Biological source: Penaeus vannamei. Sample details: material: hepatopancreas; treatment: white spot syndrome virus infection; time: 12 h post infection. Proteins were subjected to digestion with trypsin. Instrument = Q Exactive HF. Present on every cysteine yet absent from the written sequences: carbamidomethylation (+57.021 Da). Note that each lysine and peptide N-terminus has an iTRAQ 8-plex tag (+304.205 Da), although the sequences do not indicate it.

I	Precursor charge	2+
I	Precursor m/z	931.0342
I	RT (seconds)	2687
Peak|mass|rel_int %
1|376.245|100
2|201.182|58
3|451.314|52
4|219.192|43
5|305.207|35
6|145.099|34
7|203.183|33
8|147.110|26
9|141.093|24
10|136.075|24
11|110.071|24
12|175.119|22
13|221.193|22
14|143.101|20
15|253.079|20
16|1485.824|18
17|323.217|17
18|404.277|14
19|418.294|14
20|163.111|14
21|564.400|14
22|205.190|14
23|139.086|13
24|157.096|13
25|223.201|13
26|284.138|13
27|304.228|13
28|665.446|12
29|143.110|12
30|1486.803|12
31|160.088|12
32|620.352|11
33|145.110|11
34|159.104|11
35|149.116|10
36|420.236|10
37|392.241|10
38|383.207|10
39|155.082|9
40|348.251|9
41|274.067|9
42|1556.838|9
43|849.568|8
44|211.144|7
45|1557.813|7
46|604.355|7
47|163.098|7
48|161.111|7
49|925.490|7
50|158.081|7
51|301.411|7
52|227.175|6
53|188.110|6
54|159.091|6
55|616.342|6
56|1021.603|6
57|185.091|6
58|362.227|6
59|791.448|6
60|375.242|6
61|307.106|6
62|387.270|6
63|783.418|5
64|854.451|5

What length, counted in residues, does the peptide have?
Length: 12 residues.

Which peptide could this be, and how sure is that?
APGFYGDAITLK
Conf.: 99%

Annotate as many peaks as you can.
y1 (451.314), y2 (564.400), y3 (665.446), y5 (849.568), y7 (1021.603), y11 (1485.824), b1 (376.245), a1 (348.251), immonium Y (136.075)

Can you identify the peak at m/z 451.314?
The signal at m/z 451.314 is annotated y1: the last residue (K), charge 1+.

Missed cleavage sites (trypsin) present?
No site was missed.